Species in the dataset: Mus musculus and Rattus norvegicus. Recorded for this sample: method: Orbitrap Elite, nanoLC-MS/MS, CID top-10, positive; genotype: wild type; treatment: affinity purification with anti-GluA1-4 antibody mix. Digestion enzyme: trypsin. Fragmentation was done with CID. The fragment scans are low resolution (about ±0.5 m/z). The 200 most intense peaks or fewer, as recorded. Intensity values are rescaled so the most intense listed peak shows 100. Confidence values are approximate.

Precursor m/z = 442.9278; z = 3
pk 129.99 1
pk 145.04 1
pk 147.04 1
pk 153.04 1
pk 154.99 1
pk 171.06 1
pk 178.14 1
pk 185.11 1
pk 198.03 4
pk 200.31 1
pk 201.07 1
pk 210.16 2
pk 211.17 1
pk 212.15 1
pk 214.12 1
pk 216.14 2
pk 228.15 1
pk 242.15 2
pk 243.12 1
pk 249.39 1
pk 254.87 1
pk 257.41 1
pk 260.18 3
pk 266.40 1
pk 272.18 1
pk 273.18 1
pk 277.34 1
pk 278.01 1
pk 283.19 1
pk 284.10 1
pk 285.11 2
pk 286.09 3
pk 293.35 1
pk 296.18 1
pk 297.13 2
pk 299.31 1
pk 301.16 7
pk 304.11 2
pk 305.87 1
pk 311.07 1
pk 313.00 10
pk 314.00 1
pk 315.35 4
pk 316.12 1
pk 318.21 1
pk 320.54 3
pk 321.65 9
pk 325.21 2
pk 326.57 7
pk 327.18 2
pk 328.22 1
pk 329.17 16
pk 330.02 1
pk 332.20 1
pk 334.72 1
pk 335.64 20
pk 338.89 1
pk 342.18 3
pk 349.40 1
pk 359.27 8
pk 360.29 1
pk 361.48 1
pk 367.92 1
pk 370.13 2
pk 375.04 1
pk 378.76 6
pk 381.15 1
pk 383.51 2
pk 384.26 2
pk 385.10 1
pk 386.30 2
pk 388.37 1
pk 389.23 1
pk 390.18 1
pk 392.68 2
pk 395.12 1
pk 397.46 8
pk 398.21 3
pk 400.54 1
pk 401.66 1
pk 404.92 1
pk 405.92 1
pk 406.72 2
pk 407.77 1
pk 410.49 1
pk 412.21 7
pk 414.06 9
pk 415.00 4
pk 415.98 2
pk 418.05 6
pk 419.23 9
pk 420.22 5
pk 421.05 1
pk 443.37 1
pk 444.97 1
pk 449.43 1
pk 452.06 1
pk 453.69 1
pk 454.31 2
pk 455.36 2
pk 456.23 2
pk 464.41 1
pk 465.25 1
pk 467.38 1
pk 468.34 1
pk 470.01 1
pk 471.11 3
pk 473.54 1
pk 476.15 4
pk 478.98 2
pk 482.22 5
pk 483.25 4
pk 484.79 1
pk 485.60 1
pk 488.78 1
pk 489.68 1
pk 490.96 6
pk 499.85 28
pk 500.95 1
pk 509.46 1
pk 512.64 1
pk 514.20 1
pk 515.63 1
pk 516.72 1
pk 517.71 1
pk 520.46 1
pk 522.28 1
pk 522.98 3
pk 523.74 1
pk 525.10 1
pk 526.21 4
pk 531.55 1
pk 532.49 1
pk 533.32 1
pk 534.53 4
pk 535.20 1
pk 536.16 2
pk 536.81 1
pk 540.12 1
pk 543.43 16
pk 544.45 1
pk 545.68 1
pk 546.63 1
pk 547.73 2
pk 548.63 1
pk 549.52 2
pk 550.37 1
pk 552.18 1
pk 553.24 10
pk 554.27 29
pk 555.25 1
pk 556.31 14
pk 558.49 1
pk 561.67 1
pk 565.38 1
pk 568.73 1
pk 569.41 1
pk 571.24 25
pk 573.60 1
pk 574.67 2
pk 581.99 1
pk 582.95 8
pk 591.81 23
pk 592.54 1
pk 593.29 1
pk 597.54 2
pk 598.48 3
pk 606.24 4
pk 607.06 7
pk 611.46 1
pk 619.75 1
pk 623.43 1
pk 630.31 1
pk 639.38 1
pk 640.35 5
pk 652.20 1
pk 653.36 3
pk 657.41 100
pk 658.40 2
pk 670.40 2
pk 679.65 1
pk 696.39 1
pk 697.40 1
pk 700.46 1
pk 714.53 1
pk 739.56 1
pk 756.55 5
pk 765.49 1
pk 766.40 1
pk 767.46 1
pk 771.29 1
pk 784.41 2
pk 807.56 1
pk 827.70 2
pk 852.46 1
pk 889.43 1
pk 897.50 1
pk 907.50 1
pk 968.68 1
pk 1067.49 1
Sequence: GSALGNAVNLAVLK - 0.99
Modifications: none
Molecular formula: C58H103N17O18
Precursor error: -3.9 ppm
Share of listed intensity explained: 55%
Cleavages seen: 10 of 13
Interpreted peaks: y2 (260.18), y3 (359.27), y5 (543.43), y6 (657.41), y7 (756.55), y7 2+ (378.76), y8 2+ (414.06), y10 2+ (499.85), y11 2+ (556.31), y12 2+ (591.81), b4 (329.17), b5 (386.30), b7 (571.24), b7 2+ (286.09), b8 2+ (335.64), y3-NH3 (342.18), y6-NH3 (640.35), b3-H2O (198.03), b6-H2O (482.22), b7-H2O (553.24), b7-NH3 (554.27), a4 (301.16), y3 isotope (360.29), y5 isotope (544.45), b7-NH3 isotope (555.25), y6 isotope (658.40)